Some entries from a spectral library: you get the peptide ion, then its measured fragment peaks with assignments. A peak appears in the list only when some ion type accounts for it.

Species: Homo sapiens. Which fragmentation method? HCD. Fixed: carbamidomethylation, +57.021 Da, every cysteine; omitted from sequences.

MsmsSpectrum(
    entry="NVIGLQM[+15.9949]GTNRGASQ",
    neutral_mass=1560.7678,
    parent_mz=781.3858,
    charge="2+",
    m_z=[147.076,186.123,214.118,234.108,310.175,327.201,384.223,469.311,497.305,533.240,632.307,674.833,772.386,790.379,873.413,937.413,1001.473,1065.470,1171.577,1178.556,1218.552,1235.577,1284.656,1348.661],
    int=[8,80,100,12,7,20,23,5,5,7,6,23,5,27,10,30,12,30,27,14,6,70,9,25],
    ion=["y1","a2","b2","y2","b3-NH3","b3","b4","a5","b5","y10^2","y6","y13^2","precursor-H2O^2","y8","y9-CH4SO","y9","y10-CH4SO","y10","y12-CH4SO","y11","y12-NH3","y12","y13-CH4SO","y13"]
)
How sure: 99%